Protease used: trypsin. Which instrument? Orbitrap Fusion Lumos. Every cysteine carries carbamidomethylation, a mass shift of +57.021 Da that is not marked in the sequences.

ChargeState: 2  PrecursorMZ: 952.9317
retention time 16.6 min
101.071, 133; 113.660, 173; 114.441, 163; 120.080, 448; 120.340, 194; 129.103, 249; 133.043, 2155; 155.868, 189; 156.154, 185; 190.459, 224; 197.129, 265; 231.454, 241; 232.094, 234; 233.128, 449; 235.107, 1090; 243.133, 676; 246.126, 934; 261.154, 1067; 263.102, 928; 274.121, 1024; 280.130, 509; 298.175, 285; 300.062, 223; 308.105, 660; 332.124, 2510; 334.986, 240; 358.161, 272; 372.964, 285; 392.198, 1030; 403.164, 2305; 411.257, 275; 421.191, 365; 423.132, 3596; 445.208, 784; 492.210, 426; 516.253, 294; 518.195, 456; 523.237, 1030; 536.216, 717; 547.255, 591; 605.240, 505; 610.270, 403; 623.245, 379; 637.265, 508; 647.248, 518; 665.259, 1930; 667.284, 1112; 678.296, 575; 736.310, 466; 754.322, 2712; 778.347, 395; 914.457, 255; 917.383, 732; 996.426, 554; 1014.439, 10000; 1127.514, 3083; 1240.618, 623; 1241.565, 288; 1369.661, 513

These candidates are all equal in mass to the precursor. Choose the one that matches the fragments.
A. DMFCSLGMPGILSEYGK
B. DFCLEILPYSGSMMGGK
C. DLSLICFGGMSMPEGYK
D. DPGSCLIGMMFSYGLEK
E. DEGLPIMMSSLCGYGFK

Choose B, DFCLEILPYSGSMMGGK. Ion types: b and y; matched: 0 for A, 16 for B, 0 for C, 0 for D and 0 for E.

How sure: confident, 99%
Assigned peaks: 261.15 y3, 392.20 y4, 523.24 y5, 610.27 y6, 667.28 y7, 754.32 y8, 917.38 y9, 1014.44 y10, 1127.51 y11, 1240.62 y12, 1369.66 y13, 263.10 b2, 423.13 b3, 536.22 b4, 665.26 b5, 778.35 b6, 129.10 y1-H2O, 736.31 y8-H2O, 996.43 y10-H2O, 647.25 b5-H2O, 235.11 a2, 637.27 a5, 232.09 internal SGS, 243.13 internal LE, 246.13 internal CL-CO, 274.12 internal CL, 308.11 internal FC, 403.16 internal CLE, 421.19 internal FCL, 492.21 internal PYSGS, 623.25 internal PYSGSM, 120.08 immonium F, 133.04 immonium C(cam)